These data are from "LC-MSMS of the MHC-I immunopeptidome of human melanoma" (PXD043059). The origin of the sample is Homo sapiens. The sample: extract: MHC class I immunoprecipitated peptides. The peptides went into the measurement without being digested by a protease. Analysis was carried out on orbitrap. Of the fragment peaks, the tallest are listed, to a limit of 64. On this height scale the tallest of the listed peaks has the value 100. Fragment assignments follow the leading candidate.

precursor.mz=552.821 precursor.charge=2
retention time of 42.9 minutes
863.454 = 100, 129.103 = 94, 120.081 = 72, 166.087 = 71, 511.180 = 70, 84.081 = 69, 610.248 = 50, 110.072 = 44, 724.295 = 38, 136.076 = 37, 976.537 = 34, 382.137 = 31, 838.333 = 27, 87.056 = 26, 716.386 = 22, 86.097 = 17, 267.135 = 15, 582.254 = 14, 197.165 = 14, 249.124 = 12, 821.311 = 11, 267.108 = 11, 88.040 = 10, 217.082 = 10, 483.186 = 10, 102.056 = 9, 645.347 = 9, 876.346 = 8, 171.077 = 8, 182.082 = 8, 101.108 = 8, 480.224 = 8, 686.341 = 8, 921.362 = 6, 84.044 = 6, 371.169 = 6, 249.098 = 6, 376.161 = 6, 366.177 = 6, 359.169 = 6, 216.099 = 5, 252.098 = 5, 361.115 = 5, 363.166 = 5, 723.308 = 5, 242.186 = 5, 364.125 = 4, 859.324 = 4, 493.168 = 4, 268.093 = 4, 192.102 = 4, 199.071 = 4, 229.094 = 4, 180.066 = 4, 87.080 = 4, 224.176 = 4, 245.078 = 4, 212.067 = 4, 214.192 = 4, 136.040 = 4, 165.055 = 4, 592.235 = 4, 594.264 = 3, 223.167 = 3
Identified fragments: y1 +Y at 182.08 | y3 +HG at 376.16 | y5 +LR at 645.35 | y6 +A at 716.39 | y7 +F at 863.45 | y8 +I at 976.54 | b2 +KI at 242.19 | b2-H2O at 224.18 | a1 at 101.11 | a2 at 214.19 | imm(K-NH3) at 84.08 | imm(L/I) at 86.10 | imm(H) at 110.07 | imm(F) at 120.08 | imm(Y) at 136.08
Suggested sequence: KIFALRHGY (confidence 0.98)
PTMs: none; Calculated mass: 1103.6240 Da; Intensity explained: 39%; Bond coverage: 6 of 8; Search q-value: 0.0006; Organism: Homo sapiens; Observed mass: 1103.627 Da; Order not shown by the fragments: L5-R6, H7-G8